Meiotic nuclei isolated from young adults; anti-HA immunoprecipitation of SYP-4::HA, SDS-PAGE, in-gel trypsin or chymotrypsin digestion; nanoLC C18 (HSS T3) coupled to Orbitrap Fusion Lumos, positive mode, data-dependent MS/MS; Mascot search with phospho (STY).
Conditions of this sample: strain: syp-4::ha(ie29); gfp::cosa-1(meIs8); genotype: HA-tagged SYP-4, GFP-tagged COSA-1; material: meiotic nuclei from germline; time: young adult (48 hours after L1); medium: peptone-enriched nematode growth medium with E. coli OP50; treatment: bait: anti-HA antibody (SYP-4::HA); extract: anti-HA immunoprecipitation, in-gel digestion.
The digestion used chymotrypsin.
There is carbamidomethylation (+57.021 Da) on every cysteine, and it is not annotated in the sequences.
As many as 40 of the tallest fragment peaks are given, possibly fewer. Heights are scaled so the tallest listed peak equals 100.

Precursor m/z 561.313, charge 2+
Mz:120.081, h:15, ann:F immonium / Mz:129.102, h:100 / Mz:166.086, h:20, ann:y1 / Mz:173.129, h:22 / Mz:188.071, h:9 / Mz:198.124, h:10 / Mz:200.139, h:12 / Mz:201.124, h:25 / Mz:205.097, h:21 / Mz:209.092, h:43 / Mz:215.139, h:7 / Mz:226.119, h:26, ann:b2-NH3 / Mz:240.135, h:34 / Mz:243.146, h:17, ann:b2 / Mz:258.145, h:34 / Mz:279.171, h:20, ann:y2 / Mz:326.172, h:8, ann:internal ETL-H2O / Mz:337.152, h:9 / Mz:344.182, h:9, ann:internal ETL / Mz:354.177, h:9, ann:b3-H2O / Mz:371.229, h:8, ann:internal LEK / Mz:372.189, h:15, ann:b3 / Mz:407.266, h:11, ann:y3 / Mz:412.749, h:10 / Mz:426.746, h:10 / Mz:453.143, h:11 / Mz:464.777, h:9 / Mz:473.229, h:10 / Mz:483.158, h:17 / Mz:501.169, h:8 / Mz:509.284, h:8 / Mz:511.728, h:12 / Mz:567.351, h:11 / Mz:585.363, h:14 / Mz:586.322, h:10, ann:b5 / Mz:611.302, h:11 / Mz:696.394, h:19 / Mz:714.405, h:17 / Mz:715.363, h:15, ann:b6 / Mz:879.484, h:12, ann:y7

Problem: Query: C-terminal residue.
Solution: F = phenylalanine.

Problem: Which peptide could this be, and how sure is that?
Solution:
1. NKETLEKLF	99%

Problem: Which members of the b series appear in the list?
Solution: b2, b3, b5 and b6.

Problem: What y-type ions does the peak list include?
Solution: y1, y2, y3 and y7.

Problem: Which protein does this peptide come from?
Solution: Polyadenylate-binding protein (pab-1, Q9U302), residues 225 to 233.

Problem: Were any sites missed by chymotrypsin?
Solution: 2, after L5 and L8.